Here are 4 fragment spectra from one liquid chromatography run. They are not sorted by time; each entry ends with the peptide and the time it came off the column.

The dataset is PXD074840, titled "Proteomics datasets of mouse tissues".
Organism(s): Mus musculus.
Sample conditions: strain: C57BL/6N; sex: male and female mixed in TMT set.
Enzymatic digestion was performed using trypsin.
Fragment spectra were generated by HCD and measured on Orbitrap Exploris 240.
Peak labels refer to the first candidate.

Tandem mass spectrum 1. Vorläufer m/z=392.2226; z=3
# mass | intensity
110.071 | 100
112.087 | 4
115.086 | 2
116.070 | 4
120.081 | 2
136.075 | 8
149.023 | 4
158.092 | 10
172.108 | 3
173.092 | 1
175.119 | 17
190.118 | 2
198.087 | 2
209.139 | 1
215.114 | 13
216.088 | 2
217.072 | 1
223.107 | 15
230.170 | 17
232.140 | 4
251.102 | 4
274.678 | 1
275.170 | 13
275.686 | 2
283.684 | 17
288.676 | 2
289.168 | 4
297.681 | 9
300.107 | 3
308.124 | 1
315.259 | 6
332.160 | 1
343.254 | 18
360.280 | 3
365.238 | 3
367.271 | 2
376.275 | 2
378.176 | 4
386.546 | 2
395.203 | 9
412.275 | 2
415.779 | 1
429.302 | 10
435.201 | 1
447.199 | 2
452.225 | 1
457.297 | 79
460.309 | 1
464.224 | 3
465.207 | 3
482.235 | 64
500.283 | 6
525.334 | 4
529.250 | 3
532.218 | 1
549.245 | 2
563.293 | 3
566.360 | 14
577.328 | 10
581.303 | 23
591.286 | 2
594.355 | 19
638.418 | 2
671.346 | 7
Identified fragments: 110.071 Imm-H, 112.087 Imm-R-NH3, 136.075 Imm-Y, 158.092 y1-NH3, 175.119 y1, 215.114 y2-NH3, 223.107 internal-SY-CO, 230.170 intact tag, 232.140 y2, 251.102 internal-SY, 288.676 b3-H2O++, 289.168 b3-NH3++, 297.681 b3++, 308.124 internal-SYG, 315.259 a1, 343.254 b1, 378.176 y3-NH3, 386.546 prec-NH3+++, 395.203 y3, 429.302 a2, 457.297 b2, 464.224 y4-H2O, 465.207 y4-NH3, 482.235 y4, 563.293 y5-H2O, 566.360 a3, 577.328 b3-NH3, 581.303 y5, 594.355 b3
Interpretation: [+229.1629]-LNHVSYGR
Certainty: confident
Elution time: 25.1 minutes

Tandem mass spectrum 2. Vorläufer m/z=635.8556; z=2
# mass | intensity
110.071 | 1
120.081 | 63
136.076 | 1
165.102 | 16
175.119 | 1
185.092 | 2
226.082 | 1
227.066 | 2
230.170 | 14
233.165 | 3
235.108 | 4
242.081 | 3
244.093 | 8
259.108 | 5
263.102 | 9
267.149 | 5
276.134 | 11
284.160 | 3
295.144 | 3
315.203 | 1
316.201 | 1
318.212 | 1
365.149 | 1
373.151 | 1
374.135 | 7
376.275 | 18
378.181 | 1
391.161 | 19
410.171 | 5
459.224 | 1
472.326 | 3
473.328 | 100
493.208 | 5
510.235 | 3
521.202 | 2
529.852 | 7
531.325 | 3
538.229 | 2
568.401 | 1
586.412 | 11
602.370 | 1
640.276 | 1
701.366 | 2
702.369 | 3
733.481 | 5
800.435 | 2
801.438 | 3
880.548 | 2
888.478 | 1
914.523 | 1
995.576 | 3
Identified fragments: 120.081 Imm-F, 230.170 intact tag, 235.108 internal-DF-CO, 244.093 internal-QD, 259.108 b2-NH3, 263.102 internal-DF, 267.149 internal-FF-CO, 276.134 b2, 295.144 internal-FF, 373.151 b3-H2O, 374.135 b3-NH3, 376.275 y1, 391.161 b3, 410.171 internal-DFF, 473.328 y2, 510.235 a4, 521.202 b4-NH3, 538.229 b4, 568.401 y3-H2O, 586.412 y3, 733.481 y4, 880.548 y5, 995.576 y6
Interpretation: FQDFFIPK[+229.1629]
Certainty: confident
Elution time: 58.5 minutes

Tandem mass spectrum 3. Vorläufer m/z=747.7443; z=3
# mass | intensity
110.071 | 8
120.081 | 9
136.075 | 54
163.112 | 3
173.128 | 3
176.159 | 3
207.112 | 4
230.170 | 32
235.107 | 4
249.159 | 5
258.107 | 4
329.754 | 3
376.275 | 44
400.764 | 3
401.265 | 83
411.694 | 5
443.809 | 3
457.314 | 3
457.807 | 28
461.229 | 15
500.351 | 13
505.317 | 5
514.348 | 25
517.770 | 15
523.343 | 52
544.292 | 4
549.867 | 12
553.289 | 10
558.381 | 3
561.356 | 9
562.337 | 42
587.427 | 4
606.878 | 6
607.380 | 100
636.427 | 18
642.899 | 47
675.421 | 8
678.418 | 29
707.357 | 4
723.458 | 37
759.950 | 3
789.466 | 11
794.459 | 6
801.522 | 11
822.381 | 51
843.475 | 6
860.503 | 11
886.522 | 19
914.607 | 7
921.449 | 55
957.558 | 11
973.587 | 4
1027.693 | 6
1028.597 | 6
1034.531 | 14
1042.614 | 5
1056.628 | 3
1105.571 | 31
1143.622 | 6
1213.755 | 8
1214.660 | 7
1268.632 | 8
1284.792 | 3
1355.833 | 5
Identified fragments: 136.075 Imm-Y, 230.170 intact tag, 376.275 y1, 505.317 y2, 544.292 b3, 562.337 y3, 675.421 y4, 707.357 b4, 789.466 y5, 822.381 b5, 843.475 y6-NH3, 860.503 y6, 921.449 b6, 973.587 y7, 1034.531 b7, 1105.571 b8, 1268.632 b9
Interpretation: [+229.1629]-EQGYDVIAYLANIGQ[+0.9840]K[+229.1629]
Certainty: confident
Elution time: 76.9 minutes

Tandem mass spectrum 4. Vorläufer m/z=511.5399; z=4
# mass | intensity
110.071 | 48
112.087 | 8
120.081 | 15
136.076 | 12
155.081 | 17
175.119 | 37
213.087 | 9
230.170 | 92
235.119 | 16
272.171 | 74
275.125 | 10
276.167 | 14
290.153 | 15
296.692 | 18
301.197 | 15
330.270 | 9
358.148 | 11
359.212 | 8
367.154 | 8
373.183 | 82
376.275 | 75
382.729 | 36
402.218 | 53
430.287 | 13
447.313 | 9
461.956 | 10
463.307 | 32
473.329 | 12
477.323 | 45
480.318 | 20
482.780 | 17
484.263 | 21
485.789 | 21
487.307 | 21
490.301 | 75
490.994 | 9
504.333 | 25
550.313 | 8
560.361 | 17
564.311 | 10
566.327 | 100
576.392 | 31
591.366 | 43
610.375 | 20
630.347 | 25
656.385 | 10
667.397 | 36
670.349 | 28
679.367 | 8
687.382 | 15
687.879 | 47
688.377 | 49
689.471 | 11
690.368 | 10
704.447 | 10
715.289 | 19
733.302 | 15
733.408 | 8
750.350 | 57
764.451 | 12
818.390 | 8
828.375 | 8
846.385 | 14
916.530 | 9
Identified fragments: 110.071 Imm-H, 112.087 Imm-R-NH3, 136.076 Imm-Y, 230.170 intact tag, 373.183 b3, 376.275 y1, 482.780 b6++, 487.307 y2-NH3, 504.333 y2, 564.311 b7++, 591.366 y3, 670.349 b9++, 704.447 y4, 733.408 internal-K[+229.1629]YPD, 916.530 y6
Interpretation: TRDPHK[+229.1629]YPDISQK[+229.1629]
Certainty: confident
Elution time: 26.7 minutes